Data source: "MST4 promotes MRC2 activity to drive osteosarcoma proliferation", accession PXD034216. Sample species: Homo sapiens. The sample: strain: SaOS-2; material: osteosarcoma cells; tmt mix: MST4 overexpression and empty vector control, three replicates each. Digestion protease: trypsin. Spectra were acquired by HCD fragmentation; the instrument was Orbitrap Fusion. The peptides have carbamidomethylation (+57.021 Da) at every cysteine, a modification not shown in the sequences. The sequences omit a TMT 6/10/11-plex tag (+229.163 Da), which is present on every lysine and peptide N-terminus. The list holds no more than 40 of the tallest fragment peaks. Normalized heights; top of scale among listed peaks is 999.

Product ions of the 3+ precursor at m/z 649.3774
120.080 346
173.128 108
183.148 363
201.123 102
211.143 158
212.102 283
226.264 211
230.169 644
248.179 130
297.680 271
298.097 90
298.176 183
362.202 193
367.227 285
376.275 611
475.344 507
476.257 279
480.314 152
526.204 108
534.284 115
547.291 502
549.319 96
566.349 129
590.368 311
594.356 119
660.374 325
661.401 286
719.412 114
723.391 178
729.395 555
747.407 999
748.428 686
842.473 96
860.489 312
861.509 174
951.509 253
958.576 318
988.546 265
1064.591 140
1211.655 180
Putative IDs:
1. TTDLSIQPLSADVK, probability 99%
Mods: only the fixed ones; Chemical formula: C80[13C]8H150N18[15N]2O28; Calculated mass: 1945.1138 Da; Explained intensity: 67%; Cleavages seen: 10 of 13; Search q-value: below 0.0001; Protein: Protein AHNAK2 (AHNAK2, Q8IVF2); Position in protein: 2198-2211; Measured neutral mass: 1945.110 Da; Order taken from the database: T1-D3, P8-L9
Explained peaks:
int. LS-CO 173.13
int. PL-CO 183.15
int. LS 201.12
int. PL 211.14
cleaved tag 230.17
int. PLS 298.18
y1 376.28
y2 475.34
b3 547.29
y3 590.37
b4 660.37
y4 661.40
a5 719.41
b5-H2O 729.40
b5 747.41
y5 748.43
b6-H2O 842.47
b6 860.49
y7 958.58
b7 988.55